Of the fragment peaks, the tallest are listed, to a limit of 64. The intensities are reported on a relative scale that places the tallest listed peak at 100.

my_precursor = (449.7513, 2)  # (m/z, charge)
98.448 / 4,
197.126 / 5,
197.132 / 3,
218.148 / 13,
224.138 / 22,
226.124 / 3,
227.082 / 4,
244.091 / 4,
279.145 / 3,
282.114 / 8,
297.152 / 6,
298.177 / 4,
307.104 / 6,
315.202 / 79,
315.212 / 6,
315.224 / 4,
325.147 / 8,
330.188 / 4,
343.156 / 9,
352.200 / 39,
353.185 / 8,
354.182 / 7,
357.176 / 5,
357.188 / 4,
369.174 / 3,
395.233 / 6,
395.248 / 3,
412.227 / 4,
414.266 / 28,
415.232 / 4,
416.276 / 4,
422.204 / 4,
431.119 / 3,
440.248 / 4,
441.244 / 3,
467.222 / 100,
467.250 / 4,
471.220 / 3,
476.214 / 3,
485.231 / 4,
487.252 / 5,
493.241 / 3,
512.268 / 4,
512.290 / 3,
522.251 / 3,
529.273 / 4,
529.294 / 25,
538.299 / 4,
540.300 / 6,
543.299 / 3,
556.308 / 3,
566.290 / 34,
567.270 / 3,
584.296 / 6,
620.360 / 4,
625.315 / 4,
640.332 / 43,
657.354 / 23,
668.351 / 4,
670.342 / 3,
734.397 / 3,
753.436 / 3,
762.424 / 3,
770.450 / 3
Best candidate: QLQDVPAK
Match confidence: confident
Could also be: -
PTMs: none | Elemental formula: C39H67N11O13 | Calculated monoisotopic mass: 897.4920 Da | Neutral mass: 897.488 Da | Stretches of unproven order: A7-K8
Annotated peaks:
98.448 / 4 unassigned,
197.126 / 5 int. VP,
197.132 / 3 unassigned,
218.148 / 13 y(2),
224.138 / 22 b(2)-H2O,
226.124 / 3 unassigned,
227.082 / 4 unassigned,
244.091 / 4 int. QD,
279.145 / 3 unassigned,
282.114 / 8 unassigned,
297.152 / 6 unassigned,
298.177 / 4 y(3)-NH3,
307.104 / 6 unassigned,
315.202 / 79 y(3),
315.212 / 6 unassigned,
315.224 / 4 unassigned,
325.147 / 8 unassigned,
330.188 / 4 unassigned,
343.156 / 9 int. QDV,
352.200 / 39 b(3)-H2O,
353.185 / 8 b(3)-NH3,
354.182 / 7 unassigned,
357.176 / 5 int. LQD,
357.188 / 4 unassigned,
369.174 / 3 unassigned,
395.233 / 6 unassigned,
395.248 / 3 unassigned,
412.227 / 4 unassigned,
414.266 / 28 y(4),
415.232 / 4 unassigned,
416.276 / 4 unassigned,
422.204 / 4 unassigned,
431.119 / 3 unassigned,
440.248 / 4 unassigned,
441.244 / 3 precursor-NH3^2,
467.222 / 100 b(4)-H2O,
467.250 / 4 unassigned,
471.220 / 3 unassigned,
476.214 / 3 unassigned,
485.231 / 4 b(4),
487.252 / 5 unassigned,
493.241 / 3 unassigned,
512.268 / 4 y(5)-NH3,
512.290 / 3 unassigned,
522.251 / 3 unassigned,
529.273 / 4 unassigned,
529.294 / 25 y(5),
538.299 / 4 unassigned,
540.300 / 6 unassigned,
543.299 / 3 unassigned,
556.308 / 3 a(5),
566.290 / 34 b(5)-H2O,
567.270 / 3 b(5)-NH3,
584.296 / 6 b(5),
620.360 / 4 unassigned,
625.315 / 4 unassigned,
640.332 / 43 y(6)-NH3,
657.354 / 23 y(6),
668.351 / 4 unassigned,
670.342 / 3 unassigned,
734.397 / 3 b(7)-H2O,
753.436 / 3 unassigned,
762.424 / 3 unassigned,
770.450 / 3 y(7)

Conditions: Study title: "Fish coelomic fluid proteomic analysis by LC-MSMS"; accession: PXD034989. Enzyme: trypsin. Instrument = timsTOF Pro.